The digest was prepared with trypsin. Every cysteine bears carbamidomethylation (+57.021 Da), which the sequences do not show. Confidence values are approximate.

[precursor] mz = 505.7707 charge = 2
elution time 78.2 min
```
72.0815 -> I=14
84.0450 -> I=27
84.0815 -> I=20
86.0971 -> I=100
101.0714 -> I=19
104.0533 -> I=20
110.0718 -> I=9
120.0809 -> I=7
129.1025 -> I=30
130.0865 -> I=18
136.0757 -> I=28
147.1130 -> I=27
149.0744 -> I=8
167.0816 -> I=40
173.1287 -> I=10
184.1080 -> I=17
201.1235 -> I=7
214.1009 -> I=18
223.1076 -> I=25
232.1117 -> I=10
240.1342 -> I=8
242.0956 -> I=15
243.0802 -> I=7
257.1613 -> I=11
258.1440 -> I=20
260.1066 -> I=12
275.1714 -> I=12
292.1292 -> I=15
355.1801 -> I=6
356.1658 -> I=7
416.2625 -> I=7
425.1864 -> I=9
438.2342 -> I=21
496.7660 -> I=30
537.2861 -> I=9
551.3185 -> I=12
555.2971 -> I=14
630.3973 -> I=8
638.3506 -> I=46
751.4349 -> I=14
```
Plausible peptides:
- QMISLYQK, high
Formula: C45H75N11O13S
Calculated monoisotopic mass: 1009.5267 Da
Precursor error: +0.2 ppm
Intensity explained: 76%
Cleavages seen: 6 of 7
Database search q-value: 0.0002
Protein: UTP--glucose-1-phosphate uridylyltransferase (galU, A0A0K9MLR4)
Species: Helicobacter pylori
Measured neutral mass: 1009.527 Da
Order taken from the database: Q1-M2
Peak identities:
84.0450	immonium Q-NH3
84.0815	immonium K-NH3
86.0971	immonium L/I
101.0714	a_1
104.0533	immonium M
129.1025	y_1-H2O
130.0865	y_1-NH3
136.0757	immonium Y
147.1130	y_1
173.1287	internal-IS-CO
201.1235	internal-IS
232.1117	a_2
242.0956	b_2-H2O
243.0802	b_2-NH3
257.1613	y_2-H2O
258.1440	y_2-NH3
260.1066	b_2
275.1714	y_2
292.1292	internal-YQ
355.1801	b_3-H2O
356.1658	b_3-NH3
438.2342	y_3
496.7660	precursor-H2O²⁺
551.3185	y_4
555.2971	b_5-H2O
638.3506	y_5
751.4349	y_6